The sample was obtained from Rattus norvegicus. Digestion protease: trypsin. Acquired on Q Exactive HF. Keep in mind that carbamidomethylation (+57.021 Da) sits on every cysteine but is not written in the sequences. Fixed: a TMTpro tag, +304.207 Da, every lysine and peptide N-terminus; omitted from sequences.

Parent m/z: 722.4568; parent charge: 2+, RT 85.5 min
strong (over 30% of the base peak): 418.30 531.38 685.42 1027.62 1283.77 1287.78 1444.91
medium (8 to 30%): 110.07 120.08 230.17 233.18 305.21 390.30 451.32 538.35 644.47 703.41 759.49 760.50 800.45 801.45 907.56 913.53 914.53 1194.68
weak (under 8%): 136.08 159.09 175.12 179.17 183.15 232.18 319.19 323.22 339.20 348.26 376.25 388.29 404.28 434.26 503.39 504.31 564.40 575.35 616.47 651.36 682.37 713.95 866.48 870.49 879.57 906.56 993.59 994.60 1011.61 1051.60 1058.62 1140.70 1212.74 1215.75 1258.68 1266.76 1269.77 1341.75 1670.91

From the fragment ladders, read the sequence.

In neutral form, the 2+ precursor at m/z 722.4568 has a mass of 1442.899 Da.

y series, read from the C-terminus, beginning at water plus a proton (19.018):
y1 451.32: +432.30 = K(+304.21)
y2 538.35: +87.03 = S
y3 685.42: +147.07 = F
y4 800.45: +115.03 = D
y5 913.53: +113.08 = L/I
Spacing between the final y ion and MH+: 530.38 = maybe L/I + L/I, after taking off the terminal +304.21

b series (read from the N-terminus; start 1.007, a proton):
b1 418.30: +417.29 = L/I with the terminal +304.21
b2 531.38: +113.08 = L/I
b3 644.47: +113.09 = L/I
b4 759.49: +115.02 = D
b5 906.56: +147.07 = F
b6 993.59: +87.03 = S
From the last b ion to the whole peptide (MH+ - H2O): 432.31 = K(+304.21)

Answer: the peptide is ILLDFSK, with calculated mass 1442.899 Da. The steps do not tell L from I, so the letters chosen there are not shown by the ladders.

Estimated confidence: very high, 99%
Assignments: [(120.08, "immonium F"), (305.21, "tag ion"), (390.30, "a1"), (418.30, "b1"), (451.32, "y1"), (503.39, "a2"), (531.38, "b2"), (538.35, "y2"), (616.47, "a3"), (644.47, "b3"), (685.42, "y3"), (759.49, "b4"), (800.45, "y4"), (906.56, "b5"), (913.53, "y5"), (993.59, "b6")]